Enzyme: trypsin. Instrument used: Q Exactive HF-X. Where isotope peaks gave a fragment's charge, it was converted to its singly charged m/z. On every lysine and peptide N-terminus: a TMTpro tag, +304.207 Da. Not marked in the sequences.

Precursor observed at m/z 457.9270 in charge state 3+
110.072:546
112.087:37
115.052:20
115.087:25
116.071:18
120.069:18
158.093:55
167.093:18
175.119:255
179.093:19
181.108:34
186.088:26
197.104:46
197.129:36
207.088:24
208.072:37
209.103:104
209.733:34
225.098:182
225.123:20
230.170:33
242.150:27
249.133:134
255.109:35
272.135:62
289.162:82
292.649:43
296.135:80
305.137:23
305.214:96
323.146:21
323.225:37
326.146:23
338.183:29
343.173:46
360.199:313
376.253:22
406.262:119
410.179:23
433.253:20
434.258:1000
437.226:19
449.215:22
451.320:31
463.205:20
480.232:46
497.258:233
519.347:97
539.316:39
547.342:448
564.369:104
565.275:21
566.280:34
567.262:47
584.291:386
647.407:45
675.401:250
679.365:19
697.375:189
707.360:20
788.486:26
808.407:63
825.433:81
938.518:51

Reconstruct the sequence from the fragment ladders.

Precursor m/z 457.9270 at 3+ works out to 1370.759 Da neutral mass.

y series, reading in from the C-terminus, initial value water plus a proton (19.018):
y1 175.119: +156.101 = R
y2 289.162: +114.043 = N
y3 360.199: +71.037 = A
y4 497.258: +137.059 = H
y5 584.291: +87.033 = S
y6 697.375: +113.084 = L/I
y7 825.433: +128.058 = Q
y8 938.518: +113.085 = L/I
From the last y ion to the whole peptide (MH+): 433.25 = E with the terminal +304.21

Start at 1.007 (a proton) and follow the b series from the N-terminus:
b1 434.258: +433.251 = E with the terminal +304.21
b2 547.342: +113.084 = L/I
b3 675.401: +128.059 = Q
b4 788.486: +113.085 = L/I

So the match is EIQLSHANR, and its mass works out to 1370.759 Da. Caveat: nothing in these steps tells L from I.

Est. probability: 99%
Peak identities:
immonium H 110.072
immonium R-NH3 112.087
y1-NH3 158.093
y1 175.119
internal HA-CO 181.108
internal AN 186.088
internal SH-CO 197.104
internal SH-H2O 207.088
internal HA 209.103
internal SH 225.098
internal IQ 242.150
y4^2+ 249.133
y2-NH3 272.135
y2 289.162
y5^2+ 292.649
internal SHA 296.135
whole tag 305.214
internal HAN 323.146
internal LSH 338.183
y3-NH3 343.173
y3 360.199
a1 406.262
internal SHAN 410.179
b1 434.258
y4-NH3 480.232
y4 497.258
a2 519.347
b2 547.342
y5-H2O 566.280
y5-NH3 567.262
y5 584.291
a3 647.407
b3 675.401
y6-H2O 679.365
y6 697.375
b4 788.486
y7-NH3 808.407
y7 825.433
y8 938.518